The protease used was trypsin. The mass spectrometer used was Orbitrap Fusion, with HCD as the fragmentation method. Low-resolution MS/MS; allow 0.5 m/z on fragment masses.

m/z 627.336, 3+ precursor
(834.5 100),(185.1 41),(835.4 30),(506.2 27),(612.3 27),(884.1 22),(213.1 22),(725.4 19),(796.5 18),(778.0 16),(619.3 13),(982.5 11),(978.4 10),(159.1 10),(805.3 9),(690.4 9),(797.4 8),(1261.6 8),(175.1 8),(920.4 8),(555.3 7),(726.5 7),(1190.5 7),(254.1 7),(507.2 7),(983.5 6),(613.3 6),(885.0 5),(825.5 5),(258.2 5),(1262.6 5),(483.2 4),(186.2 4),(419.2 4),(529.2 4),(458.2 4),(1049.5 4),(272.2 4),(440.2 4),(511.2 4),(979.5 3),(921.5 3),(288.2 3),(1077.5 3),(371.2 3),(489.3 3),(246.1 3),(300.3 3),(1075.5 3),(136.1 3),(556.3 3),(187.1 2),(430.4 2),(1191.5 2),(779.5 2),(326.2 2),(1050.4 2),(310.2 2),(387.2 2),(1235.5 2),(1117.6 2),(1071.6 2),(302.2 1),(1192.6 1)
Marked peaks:
ion	m/z
y1	175.1
y2	288.2
y3	419.2
y4	506.2
y5	619.3
y6	690.4
y7	805.3
y8	920.4
y11	1235.5
y13 2+	778.0
y14 2+	834.5
y15 2+	884.1
b2	213.1
b3	326.2
b4	489.3
b9	1075.5
b10	1190.5
b11	1261.6
y14-H2O 2+	825.5
a2	185.1
Imm-Y	136.1
y4 isotope	507.2
y8 isotope	921.5
b10 isotope	1191.5
b11 isotope	1262.6
Top candidate: IVLYRDSLDDAISMLR
Confidence: 0.99
PTMs: none
Calculated monoisotopic mass: 1878.9873 Da
Cleavages seen: 13 of 15
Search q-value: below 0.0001